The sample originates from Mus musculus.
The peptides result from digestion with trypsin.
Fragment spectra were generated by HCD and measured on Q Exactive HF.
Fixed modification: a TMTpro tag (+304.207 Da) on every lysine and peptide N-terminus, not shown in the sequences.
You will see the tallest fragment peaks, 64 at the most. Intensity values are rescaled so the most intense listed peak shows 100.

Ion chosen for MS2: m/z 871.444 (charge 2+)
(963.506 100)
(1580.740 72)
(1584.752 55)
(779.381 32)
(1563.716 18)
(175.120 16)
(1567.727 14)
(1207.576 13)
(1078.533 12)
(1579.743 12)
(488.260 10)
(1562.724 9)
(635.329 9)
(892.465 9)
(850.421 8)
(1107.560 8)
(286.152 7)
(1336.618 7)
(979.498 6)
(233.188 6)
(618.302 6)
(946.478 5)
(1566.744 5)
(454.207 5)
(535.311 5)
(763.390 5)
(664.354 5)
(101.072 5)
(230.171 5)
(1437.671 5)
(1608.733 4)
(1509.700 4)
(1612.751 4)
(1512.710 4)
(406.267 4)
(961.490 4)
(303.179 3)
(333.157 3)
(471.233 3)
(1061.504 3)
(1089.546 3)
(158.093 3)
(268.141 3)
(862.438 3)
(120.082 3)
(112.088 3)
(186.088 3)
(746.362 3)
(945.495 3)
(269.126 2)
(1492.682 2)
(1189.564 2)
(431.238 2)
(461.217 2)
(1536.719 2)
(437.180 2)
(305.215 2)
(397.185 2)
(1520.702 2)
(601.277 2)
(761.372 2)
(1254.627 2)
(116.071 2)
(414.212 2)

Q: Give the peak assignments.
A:
m/z 963.506: y8
m/z 779.381: b4
m/z 175.120: y1
m/z 1207.576: y10
m/z 1078.533: y9
m/z 488.260: y4
m/z 635.329: y5
m/z 892.465: b5
m/z 850.421: y7
m/z 1107.560: b7
m/z 286.152: y2-NH3
m/z 1336.618: y11
m/z 979.498: b6
m/z 618.302: y5-NH3
m/z 946.478: y8-NH3
m/z 535.311: b2
m/z 763.390: y6
m/z 664.354: b3
m/z 101.072: imm(Q)
m/z 406.267: b1
m/z 961.490: b6-H2O
m/z 303.179: y2
m/z 333.157: QFG internal
m/z 471.233: y4-NH3
m/z 1061.504: y9-NH3
m/z 1089.546: b7-H2O
m/z 158.093: y1-NH3
m/z 862.438: parent-H2O++
m/z 120.082: imm(F)
m/z 112.088: imm(R-NH3)
m/z 186.088: GQ internal
m/z 746.362: y6-NH3
m/z 945.495: y8-H2O
m/z 1189.564: y10-H2O
m/z 431.238: y3
m/z 461.217: QFGQ internal
m/z 305.215: tag ion
m/z 761.372: b4-H2O
m/z 1254.627: b8
m/z 414.212: y3-NH3

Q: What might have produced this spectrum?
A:
1. TEEDLSQFGQQR (almost certain, 99%)